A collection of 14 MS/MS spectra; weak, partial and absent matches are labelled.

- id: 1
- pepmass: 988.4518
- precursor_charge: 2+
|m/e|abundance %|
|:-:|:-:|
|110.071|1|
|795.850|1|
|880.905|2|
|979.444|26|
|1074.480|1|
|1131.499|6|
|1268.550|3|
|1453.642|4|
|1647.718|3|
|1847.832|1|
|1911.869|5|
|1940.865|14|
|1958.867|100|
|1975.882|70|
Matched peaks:
ion	m/z
y12+	1131.499
y13+ +H	1268.550
y15+ +GQ	1453.642
y16++ +H	795.850
y17+ +G	1647.718
y18++ +L	880.905
y19+ +S	1847.832
precursor-H2O++	979.444
precursor+	1975.882
Imm-H	110.071
Best match: QSLGHGQHGS(fo)GSGQSPSPSR
Confidence: very weak, 5%
Runners-up: QSLGHGQHGSGSGQSPS(fo)PSR (very weak, 5%); QSLGHGQHGSGSGQSPSPS(fo)R (very weak, 5%); QSLGHGQHGSGS(fo)GQSPSPSR (very weak, 5%)
The site of the modification is ambiguous.

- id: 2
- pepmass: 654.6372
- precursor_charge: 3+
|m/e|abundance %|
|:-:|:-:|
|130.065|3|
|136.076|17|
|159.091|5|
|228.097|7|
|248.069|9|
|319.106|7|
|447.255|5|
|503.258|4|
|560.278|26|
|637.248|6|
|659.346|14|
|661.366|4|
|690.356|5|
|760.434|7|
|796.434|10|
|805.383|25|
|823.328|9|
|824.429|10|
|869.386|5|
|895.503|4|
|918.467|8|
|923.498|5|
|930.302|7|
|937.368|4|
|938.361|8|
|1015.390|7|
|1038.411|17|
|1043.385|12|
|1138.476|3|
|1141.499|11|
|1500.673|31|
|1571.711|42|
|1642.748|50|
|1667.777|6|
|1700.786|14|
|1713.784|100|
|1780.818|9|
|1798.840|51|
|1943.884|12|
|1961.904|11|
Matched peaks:
ion	m/z
y5+	637.248
y6+ +W	823.328
y7+ +N(deam)	938.361
y15+	1798.840
b4+	503.258
b8+	923.498
y15-H2O+	1780.818
a8+	895.503
precursor+	1961.904
Imm-Y	136.076
Imm-W	159.091
Best match: YPIEHGIITN(deam)WDDMEK
Confidence: weak, 60%

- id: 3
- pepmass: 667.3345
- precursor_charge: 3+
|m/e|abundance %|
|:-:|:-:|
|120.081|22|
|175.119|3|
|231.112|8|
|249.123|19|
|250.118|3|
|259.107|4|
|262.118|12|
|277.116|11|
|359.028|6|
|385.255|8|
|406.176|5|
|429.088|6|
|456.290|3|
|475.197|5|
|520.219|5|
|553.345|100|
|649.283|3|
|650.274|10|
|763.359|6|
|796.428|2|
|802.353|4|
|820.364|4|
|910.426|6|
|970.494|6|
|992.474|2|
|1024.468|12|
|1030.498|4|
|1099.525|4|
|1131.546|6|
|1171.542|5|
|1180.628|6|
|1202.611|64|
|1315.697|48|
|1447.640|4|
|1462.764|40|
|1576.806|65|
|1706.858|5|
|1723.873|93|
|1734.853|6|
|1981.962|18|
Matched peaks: no ion series assigned
Best match: unassigned

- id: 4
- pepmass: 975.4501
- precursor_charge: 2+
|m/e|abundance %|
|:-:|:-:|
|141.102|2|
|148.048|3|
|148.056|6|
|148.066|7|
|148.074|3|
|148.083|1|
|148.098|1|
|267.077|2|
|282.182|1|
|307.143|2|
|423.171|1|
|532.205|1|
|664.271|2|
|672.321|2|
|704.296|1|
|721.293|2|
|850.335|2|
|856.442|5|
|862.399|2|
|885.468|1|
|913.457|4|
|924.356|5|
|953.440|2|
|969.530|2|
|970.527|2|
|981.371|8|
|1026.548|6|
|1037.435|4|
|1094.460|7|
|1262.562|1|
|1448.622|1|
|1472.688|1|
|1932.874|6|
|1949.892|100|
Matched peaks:
ion	m/z
y2+ +C(cam)K	307.143
y5+ +DQN	664.271
y7+ +ME	924.356
y8+ +I	1037.435
b5+	672.321
b7+ +QI	913.457
b8+ +I	1026.548
b2-NH3+	282.182
a7+	885.468
precursor+	1949.892
Best match: (cam)-KLEEDQIIMEDQNC(cam)K
Confidence: very weak, 20%
Runners-up: K(cam)LEEDQIIMEDQNC(cam)K (very weak, 5%)
The site of the modification is ambiguous.

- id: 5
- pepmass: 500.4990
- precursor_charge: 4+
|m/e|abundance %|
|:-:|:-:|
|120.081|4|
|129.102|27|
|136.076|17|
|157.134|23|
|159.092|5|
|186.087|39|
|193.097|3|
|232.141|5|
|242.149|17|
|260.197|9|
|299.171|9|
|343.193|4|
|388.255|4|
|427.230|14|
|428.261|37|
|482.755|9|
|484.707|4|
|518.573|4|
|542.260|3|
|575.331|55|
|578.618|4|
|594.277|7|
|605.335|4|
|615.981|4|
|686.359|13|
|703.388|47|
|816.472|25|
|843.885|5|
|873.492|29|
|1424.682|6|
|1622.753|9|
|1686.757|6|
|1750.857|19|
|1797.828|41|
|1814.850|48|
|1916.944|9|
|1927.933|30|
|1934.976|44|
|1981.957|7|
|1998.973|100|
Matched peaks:
ion	m/z
y2+ +LK	260.197
y3+ +Q	388.255
y13+	1686.757
y13++	843.885
y14+ +K	1814.850
y15+ +L	1927.933
y1-H2O+	129.102
y13-CH4SO+	1622.753
y14-CH4SO+	1750.857
y14-NH3+	1797.828
a2+	157.134
precursor+	1998.973
Best match: ALKDEEKM(ox)ELQEIQLK and a calcium ion in place of two protons (+37.947 Da), position not fixed by the fragments
Confidence: weak, 40%

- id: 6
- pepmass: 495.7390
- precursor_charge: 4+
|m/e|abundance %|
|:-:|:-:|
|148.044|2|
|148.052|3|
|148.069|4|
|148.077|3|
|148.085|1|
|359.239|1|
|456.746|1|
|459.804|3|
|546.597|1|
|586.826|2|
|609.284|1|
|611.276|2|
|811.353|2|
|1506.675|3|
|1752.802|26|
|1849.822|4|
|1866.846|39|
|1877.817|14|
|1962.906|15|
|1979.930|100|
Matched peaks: no ion series assigned
Best match: unidentified

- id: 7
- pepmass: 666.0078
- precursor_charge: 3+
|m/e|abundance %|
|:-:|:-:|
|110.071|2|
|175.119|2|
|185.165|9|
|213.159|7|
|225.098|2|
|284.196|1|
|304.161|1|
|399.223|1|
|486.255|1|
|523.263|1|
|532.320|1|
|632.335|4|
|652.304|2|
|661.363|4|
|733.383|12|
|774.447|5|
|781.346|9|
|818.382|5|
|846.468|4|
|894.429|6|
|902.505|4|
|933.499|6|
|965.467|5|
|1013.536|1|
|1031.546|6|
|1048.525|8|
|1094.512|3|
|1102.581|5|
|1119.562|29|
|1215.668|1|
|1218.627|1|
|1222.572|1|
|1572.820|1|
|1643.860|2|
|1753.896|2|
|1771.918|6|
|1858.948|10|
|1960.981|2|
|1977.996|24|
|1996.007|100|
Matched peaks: no ion series assigned
Best match: unknown

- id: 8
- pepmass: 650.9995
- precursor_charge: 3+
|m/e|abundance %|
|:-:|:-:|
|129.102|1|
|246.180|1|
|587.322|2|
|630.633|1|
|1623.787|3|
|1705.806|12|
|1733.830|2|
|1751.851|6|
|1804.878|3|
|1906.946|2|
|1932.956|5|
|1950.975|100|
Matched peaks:
ion	m/z
y2+ +VK	246.180
y14+	1623.787
y15+ +Q	1751.851
b15+	1705.806
b16+ +V	1804.878
y1-H2O+	129.102
y15-H2O+	1733.830
precursor+	1950.975
Best match: AKQTLENERGELANEVK plus a sodium ion in place of a proton (+21.982 Da), site not determined
Confidence: weak, 40%

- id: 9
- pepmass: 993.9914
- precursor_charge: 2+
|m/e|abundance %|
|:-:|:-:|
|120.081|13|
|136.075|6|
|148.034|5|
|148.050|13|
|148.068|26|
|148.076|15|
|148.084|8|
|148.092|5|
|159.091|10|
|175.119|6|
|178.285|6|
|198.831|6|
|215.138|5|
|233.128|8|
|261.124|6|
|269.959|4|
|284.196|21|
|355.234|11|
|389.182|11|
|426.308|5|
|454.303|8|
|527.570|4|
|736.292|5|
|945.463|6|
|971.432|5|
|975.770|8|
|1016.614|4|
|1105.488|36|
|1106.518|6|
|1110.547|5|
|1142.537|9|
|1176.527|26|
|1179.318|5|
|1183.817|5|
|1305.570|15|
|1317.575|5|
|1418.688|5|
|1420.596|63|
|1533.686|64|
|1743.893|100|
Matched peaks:
ion	m/z
y1+ +R	175.119
y9+	945.463
y10+ +C(cam)	1105.488
y11+ +A	1176.527
y12+ +E	1305.570
y13+ +D	1420.596
y14+ +L	1533.686
b3+ +GIL	284.196
b4+ +A	355.234
b5+ +V	454.303
a5+	426.308
IT internal	215.138
Best match: GILAVLDEAC(cam)S(fo)TAGPITDR
Confidence: very weak, 30%
Runners-up: GILAVLDEAC(cam)ST(fo)AGPITDR (very weak, 30%); GILAVLDEAC(cam)STAGPIT(fo)DR (very weak, 25%)
The site of the modification is ambiguous.
From protein: Unconventional myosin-Ig (Myo1g, Q5SUA5)
Location: 469-487

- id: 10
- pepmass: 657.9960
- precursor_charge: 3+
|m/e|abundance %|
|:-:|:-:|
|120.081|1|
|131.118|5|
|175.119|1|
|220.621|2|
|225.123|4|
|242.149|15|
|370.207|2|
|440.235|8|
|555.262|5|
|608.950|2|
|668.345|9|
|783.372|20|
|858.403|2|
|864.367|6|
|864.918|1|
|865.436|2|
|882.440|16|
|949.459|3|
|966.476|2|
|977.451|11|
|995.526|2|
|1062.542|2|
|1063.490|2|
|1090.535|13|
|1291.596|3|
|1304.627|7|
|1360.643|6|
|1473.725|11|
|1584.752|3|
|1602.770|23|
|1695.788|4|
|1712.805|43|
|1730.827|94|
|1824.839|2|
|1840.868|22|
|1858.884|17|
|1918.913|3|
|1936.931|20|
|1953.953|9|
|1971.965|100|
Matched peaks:
ion	m/z
y1+ +R	175.119
y3+ +HQ	440.235
y3++	220.621
y4+ +D	555.262
y5+ +L	668.345
y6+ +D	783.372
y7+ +V	882.440
y8+ +L	995.526
y11+ +DD(na)L	1360.643
y12+ +L	1473.725
y13+ +E	1602.770
y14+ +Q	1730.827
y15+ +Q	1858.884
b2+ +LQ	242.149
b3+ +Q	370.207
b7+	864.367
b8+ +L	977.451
b9+ +L	1090.535
b11+ +VD	1304.627
y13-H2O+	1584.752
y14-H2O+	1712.805
y15-H2O+	1840.868
b2-NH3+	225.123
a8+	949.459
a9+	1062.542
precursor+	1971.965
Best match: LQQELDDLLVDLDHQR with a sodium ion in place of a proton (+21.982 Da); the site is not settled
Confidence: strong, 90%
From protein: Myosin-9 (Myh9, Q8VDD5)
Location: 1418-1433

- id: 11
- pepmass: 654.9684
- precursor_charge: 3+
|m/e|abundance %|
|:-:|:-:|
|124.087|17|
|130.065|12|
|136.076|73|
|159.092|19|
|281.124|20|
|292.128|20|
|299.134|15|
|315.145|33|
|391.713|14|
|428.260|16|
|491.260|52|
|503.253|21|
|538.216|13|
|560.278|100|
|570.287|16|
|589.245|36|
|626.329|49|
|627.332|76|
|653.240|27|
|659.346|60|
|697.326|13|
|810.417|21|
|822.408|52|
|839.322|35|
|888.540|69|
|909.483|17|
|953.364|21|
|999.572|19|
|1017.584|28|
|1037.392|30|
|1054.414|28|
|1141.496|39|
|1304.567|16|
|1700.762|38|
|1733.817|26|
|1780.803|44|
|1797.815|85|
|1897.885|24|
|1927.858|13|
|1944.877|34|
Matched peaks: no ion series assigned
Best match: no peptide assigned

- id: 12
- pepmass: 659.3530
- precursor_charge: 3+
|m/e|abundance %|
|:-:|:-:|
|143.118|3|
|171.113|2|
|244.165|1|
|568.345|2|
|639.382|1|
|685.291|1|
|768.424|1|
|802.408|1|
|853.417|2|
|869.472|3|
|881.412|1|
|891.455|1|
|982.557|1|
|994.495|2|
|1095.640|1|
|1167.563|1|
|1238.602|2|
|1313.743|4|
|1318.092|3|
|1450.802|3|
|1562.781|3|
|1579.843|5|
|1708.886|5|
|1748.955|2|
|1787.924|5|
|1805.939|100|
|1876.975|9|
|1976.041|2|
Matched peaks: no ion series assigned
Best match: no confident match

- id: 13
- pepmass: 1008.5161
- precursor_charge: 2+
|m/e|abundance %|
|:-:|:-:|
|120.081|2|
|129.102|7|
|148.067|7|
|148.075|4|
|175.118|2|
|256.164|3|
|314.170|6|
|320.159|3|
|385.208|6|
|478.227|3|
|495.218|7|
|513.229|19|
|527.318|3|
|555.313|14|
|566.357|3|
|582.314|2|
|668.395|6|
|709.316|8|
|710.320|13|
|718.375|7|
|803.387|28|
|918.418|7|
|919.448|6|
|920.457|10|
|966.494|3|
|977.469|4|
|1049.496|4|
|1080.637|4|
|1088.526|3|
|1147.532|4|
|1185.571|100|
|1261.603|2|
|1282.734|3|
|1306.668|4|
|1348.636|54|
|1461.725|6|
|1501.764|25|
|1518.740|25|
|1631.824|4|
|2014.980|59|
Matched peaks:
ion	m/z
y1+ +R	175.118
y4+ +STS(fo)	478.227
y7+ +PLD	803.387
y8+ +D	918.418
y10+ +AV	1088.526
y11+ +P	1185.571
y12+ +Y	1348.636
y13+ +I	1461.725
y14+ +G	1518.740
y15+ +L	1631.824
b3+ +AIA	256.164
b4+ +E	385.208
b6+ +LG	555.313
b7+ +I	668.395
a6+	527.318
IAE internal	314.170
Best match: AIAELGIYPAVDPLDSTS(fo)R
Confidence: very weak, 30%
Runners-up: AIAELGIYPAVDPLDS(fo)TSR (very weak, 30%); AIAELGIYPAVDPLDST(fo)SR (very weak, 25%)
The site of the modification is ambiguous.
From protein: ATP synthase F(1) complex catalytic subunit beta, mitochondrial (Atp5f1b, P56480)
Location: 388-406

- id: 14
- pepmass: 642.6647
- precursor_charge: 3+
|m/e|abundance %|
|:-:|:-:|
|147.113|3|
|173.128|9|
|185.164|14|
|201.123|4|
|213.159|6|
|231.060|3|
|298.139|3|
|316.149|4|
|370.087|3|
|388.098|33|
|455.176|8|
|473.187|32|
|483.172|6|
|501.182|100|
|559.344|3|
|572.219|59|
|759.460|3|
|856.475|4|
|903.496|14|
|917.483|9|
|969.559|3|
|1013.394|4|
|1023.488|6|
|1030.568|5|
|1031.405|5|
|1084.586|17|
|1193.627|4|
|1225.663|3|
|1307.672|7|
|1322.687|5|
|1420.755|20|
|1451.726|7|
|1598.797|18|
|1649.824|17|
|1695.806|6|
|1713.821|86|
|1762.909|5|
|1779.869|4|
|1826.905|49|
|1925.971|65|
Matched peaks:
ion	m/z
y1+ +K	147.113
y8+	903.496
y12+	1451.726
y13+ +F	1598.797
y14+ +D	1713.821
y15+ +L	1826.905
b2+ +VL	213.159
b8+	1023.488
b15+	1779.869
y2-NH3+	201.123
y14-CH4SO+	1649.824
y14-H2O+	1695.806
y15-CH4SO+	1762.909
a2+	185.164
precursor+	1925.971
Best match: VLDFEHFLPM(ox)LQTVAK plus a sodium ion in place of a proton (+21.982 Da), site not determined
Confidence: weak, 40%

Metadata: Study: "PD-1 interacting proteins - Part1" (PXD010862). Taxon: Mus musculus. The peptides come from proteins digested with trypsin. The mass spectrometer used for acquisition was Orbitrap Fusion Lumos. Multiply charged fragments may be listed at their singly charged m/z, since the data were charge-deconvoluted.